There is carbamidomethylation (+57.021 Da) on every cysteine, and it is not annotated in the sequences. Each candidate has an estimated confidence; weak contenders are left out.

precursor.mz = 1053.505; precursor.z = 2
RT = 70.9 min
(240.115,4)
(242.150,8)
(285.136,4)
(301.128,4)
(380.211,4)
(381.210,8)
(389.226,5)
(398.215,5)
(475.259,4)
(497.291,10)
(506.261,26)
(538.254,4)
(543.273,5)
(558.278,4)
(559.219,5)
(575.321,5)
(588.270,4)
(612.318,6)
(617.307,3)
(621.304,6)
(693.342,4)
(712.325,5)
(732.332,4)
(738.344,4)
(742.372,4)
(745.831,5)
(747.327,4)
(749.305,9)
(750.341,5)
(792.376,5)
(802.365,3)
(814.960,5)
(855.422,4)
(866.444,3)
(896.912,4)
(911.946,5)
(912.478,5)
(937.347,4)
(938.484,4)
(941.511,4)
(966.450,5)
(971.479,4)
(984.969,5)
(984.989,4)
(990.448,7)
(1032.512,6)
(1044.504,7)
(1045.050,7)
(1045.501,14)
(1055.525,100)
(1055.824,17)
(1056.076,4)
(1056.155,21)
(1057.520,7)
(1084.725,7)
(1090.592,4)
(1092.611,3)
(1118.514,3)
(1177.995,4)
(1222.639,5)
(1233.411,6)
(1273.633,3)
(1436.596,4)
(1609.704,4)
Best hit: HFIVDECDKVLESLDMR, 99%
PTMs: only the fixed ones | Chemical formula: C90H144N24O30S2 | Theoretical neutral mass: 2104.9922 Da | Bond coverage: 9 of 16 | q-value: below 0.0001 | Stretches of unproven order: E6-D8, K9-L11, S13-M16
Matched peaks:
b4 497.29
precursor-H2O(2+) 1044.50
y5 621.30
b5 612.32
y16(2+) 984.97
b16(2+) 966.45
y6 750.34
b3 398.22
b2 285.14
y13 1609.70
b3-H2O 380.21
y6-H2O 732.33
y9 1090.59

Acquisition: The sample was obtained from Adineta vaga. Enzyme: trypsin. The instrument in this experiment was timsTOF Pro.